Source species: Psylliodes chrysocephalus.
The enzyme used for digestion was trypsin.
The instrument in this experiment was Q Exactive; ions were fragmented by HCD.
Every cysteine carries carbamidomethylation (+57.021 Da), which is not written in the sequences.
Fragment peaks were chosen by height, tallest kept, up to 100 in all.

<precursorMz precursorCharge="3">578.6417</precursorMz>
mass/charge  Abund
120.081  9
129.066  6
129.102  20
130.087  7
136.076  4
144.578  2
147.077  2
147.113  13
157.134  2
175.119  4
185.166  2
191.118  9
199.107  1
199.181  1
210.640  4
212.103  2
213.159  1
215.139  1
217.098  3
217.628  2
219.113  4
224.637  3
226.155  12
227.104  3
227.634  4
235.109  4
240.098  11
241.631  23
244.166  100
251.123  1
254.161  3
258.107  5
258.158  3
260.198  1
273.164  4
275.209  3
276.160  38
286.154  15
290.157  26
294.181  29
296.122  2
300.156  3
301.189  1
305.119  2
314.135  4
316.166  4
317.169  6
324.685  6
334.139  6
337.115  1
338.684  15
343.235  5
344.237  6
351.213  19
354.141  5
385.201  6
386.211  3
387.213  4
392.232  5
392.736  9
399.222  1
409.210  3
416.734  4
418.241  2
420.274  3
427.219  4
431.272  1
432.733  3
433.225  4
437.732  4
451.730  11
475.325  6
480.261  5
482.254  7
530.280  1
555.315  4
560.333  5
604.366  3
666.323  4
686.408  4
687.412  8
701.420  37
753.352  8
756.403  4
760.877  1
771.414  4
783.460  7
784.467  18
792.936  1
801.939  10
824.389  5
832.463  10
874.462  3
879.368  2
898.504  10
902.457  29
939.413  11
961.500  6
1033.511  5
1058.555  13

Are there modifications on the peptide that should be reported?
No.

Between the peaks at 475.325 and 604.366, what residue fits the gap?
The spacing of 129.041 matches glutamate (E), whose residue mass is 129.043.

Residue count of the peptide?
Its length is 15 residues.

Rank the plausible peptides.
MPRPPPPEMPESLKK (prob. 99%)

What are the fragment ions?
y1	147.113
y2	275.209
y4	475.325
y5	604.366
y6	701.420
y6++	351.213
y7	832.463
y7++	416.734
y8	961.500
y9	1058.555
y14++	801.939
b3	385.201
b4	482.254
b4++	241.631
b5++	290.157
b6++	338.684
b7++	387.213
b8	902.457
b8++	451.730
y1-H2O	129.102
y1-NH3	130.087
y14-H2O++	792.936
a8	874.462
int(PES-H2O)	296.122
int(PES)	314.135
int(PESL)	427.219
int(PESLK)	555.315

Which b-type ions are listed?
b3, b4, b5, b6, b7 and b8.

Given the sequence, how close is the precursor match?
Compared with the calculated m/z (578.6408), the error amounts to +1.6 ppm.

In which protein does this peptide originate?
Phosphate carrier protein, mitochondrial (PSYICH_LOCUS10492, A0A9P0CVK1), residues 338 to 352.